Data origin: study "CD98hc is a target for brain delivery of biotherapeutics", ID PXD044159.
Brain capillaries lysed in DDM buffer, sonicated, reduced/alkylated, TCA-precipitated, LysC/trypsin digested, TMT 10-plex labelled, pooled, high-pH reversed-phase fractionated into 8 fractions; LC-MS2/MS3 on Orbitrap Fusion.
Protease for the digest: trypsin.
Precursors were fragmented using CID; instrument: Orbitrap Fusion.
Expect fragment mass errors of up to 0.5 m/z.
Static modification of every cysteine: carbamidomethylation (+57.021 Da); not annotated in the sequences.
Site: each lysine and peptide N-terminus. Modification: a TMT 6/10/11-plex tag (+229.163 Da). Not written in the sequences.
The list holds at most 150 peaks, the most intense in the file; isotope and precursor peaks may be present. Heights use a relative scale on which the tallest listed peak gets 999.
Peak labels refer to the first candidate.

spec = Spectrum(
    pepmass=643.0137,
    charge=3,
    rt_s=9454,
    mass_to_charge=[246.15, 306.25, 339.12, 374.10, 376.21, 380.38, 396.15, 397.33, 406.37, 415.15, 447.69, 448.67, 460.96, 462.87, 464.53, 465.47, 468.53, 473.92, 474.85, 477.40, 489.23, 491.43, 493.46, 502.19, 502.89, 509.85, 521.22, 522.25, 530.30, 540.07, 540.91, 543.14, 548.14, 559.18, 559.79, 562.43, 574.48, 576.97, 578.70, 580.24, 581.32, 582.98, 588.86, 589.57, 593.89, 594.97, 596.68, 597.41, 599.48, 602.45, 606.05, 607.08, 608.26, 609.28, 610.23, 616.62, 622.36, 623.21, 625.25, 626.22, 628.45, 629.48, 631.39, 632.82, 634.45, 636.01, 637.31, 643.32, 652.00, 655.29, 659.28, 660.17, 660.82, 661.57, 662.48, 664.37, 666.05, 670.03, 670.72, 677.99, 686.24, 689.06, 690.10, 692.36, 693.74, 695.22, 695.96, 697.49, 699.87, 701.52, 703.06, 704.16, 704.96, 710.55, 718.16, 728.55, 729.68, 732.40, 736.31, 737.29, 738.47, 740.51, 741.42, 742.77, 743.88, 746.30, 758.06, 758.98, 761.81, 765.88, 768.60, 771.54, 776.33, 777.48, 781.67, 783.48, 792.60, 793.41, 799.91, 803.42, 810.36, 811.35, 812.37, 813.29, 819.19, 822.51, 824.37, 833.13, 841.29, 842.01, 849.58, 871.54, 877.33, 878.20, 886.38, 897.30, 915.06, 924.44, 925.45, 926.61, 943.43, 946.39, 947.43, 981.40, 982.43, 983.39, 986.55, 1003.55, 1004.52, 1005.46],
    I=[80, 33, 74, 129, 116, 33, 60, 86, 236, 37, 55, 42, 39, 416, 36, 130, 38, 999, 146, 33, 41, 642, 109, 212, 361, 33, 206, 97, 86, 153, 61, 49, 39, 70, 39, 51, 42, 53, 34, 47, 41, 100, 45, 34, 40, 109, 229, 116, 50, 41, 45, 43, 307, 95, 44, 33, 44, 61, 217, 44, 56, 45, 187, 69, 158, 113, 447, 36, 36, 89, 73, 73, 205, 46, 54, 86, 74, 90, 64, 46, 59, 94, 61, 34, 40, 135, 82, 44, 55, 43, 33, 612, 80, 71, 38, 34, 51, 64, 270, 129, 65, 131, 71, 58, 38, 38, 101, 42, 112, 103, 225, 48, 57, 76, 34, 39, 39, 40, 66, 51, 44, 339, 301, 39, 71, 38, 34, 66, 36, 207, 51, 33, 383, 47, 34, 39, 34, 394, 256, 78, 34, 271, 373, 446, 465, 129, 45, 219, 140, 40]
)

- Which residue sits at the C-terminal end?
  Arginine, written R.

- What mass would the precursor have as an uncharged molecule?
  1926.019 Da, obtained as 3 × (m/z − 1.00728).

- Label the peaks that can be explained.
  [(246.15, "y2+"), (374.10, "y3+"), (521.22, "y4+"), (608.26, "y5+"), (736.31, "y6+"), (946.39, "y8+"), (473.92, "y8++"), (1003.55, "y9+"), (502.19, "y9++"), (811.35, "b5+"), (924.44, "b6+"), (462.87, "b6++"), (981.40, "b7+"), (491.43, "b7++"), (660.82, "b10++"), (704.16, "b11++"), (877.33, "b14++"), (637.31, "parent-H2O+++"), (609.28, "y5+ isotope"), (737.29, "y6+ isotope"), (925.45, "b6+ isotope"), (1004.52, "y9+ isotope")]

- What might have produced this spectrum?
  YFAEALGPLQSFQAR
ID confidence: very strong